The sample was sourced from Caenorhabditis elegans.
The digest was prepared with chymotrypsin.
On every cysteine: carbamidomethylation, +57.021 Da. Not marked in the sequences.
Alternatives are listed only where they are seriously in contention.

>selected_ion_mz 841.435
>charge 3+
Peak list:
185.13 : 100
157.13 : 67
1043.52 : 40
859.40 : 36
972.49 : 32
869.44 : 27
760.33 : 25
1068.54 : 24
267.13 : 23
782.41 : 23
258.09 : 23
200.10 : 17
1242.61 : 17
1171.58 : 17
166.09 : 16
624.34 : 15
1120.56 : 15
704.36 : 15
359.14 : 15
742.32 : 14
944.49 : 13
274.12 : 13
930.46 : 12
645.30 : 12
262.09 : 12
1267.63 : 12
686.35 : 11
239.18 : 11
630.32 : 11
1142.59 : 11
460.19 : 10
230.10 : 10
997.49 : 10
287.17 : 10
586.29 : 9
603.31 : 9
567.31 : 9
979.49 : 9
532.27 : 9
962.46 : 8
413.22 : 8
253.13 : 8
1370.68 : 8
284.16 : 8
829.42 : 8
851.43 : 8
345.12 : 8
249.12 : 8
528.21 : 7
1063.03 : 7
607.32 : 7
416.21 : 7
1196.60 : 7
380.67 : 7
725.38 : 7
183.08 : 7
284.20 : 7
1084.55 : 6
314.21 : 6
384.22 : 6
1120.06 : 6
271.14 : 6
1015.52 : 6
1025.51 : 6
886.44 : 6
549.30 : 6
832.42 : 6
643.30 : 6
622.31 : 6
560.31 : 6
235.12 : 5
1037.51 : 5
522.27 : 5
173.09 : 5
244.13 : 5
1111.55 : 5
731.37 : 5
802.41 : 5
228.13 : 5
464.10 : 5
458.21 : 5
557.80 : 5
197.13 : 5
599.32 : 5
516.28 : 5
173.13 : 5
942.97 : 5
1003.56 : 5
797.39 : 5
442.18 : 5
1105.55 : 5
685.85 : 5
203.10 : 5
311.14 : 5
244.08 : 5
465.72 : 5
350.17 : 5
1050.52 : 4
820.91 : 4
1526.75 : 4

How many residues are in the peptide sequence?
Residues: 25.

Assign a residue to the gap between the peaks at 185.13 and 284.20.
Gap 99.07: valine (V), residue mass 99.07.

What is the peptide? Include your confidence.
AIVPCTTGKDVIAQAQSGTGKTATF, probability 99%

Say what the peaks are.
a2: 157.13
y1: 166.09
int TA: 173.09
b2: 185.13
int VP: 197.13
int AQ: 200.10
int TT: 203.10
int PC-CO: 230.10
int CT-H2O: 244.08
int KD: 244.13
y2-H2O: 249.12
int PC: 258.09
int CT: 262.09
y2: 267.13
int AQA: 271.14
y5++: 284.16
b3: 284.20
int TGK: 287.17
int PCT: 359.14
int IAQA: 384.22
int VPCT: 458.21
int PCTT: 460.19
b10++: 522.27
y5-H2O: 549.30
y5: 567.31
y6: 624.34
int PCTTGK: 645.30
y7: 725.38
y8: 782.41
y9-H2O: 851.43
y9: 869.44
y10-H2O: 979.49
y10: 997.49
a10: 1015.52
b10-H2O: 1025.51
b10: 1043.52
y11-H2O: 1050.52
y11: 1068.54
b22-NH3++: 1084.55
y22-NH3++: 1111.55
y22++: 1120.06
y22++ isotope: 1120.56
b11: 1142.59
y12: 1196.60
y13: 1267.63

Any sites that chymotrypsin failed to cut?
No site was missed.

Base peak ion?
The identity of the m/z 185.13 peak is b2: the first 2 residues (AI), charge 1+.

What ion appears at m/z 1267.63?
The ion at m/z 1267.63 is y13, corresponding to the last 13 residues (AQAQSGTGKTATF), charge 1+.